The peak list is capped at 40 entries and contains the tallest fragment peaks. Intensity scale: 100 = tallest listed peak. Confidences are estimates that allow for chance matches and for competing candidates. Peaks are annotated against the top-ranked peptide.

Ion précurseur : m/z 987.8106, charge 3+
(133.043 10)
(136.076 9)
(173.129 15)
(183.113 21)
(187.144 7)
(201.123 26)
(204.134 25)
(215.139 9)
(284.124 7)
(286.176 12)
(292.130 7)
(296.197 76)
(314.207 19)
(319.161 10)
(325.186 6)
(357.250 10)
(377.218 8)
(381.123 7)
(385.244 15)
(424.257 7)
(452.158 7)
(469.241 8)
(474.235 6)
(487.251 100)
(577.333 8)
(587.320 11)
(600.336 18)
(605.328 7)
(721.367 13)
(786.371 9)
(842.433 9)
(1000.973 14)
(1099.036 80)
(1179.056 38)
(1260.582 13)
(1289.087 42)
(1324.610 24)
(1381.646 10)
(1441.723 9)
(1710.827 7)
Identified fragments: 133.043 -> immonium C(cam), 136.076 -> immonium Y, 173.129 -> a2, 183.113 -> b2-H2O, 187.144 -> int(TL-CO), 201.123 -> b2, 204.134 -> y2, 215.139 -> int(TL), 284.124 -> int(PAD), 286.176 -> int(TLA), 292.130 -> int(AGY), 296.197 -> b3-H2O, 314.207 -> b3, 319.161 -> y3, 357.250 -> a4, 381.123 -> int(GYC[+57.0215]), 385.244 -> b4, 424.257 -> b5-H2O, 452.158 -> int(AGYC[+57.0215]), 469.241 -> y5-H2O, 487.251 -> y5, 577.333 -> a6, 587.320 -> b6-H2O, 600.336 -> y6, 605.328 -> b6, 721.367 -> y12^2+, 842.433 -> y14^2+, 1000.973 -> y17^2+, 1099.036 -> y19^2+, 1179.056 -> y20^2+, 1260.582 -> y21^2+, 1289.087 -> y22^2+, 1324.610 -> y23^2+, 1441.723 -> y12
Sequences that fit:
  VTLAGYC[+57.0215]PVSDDLEPC[+57.0215]RWEILPADGK [99%]
Monoisotopic mass: 2960.4048 Da
Precursor error: +1.7 ppm
Explained intensity: 94%
Bonds covered: 13 of 25
Observed mass: 2960.410 Da

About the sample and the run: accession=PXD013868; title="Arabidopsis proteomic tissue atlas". The origin of the sample is Arabidopsis thaliana. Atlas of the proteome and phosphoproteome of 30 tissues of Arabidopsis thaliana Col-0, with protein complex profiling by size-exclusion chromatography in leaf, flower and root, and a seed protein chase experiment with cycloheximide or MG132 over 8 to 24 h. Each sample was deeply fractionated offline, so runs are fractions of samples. Sample conditions: strain: Columbia-0; genotype: wild type. Proteins were subjected to digestion with trypsin. The peptide ions were fragmented by HCD; the mass spectrometer was Q Exactive HF.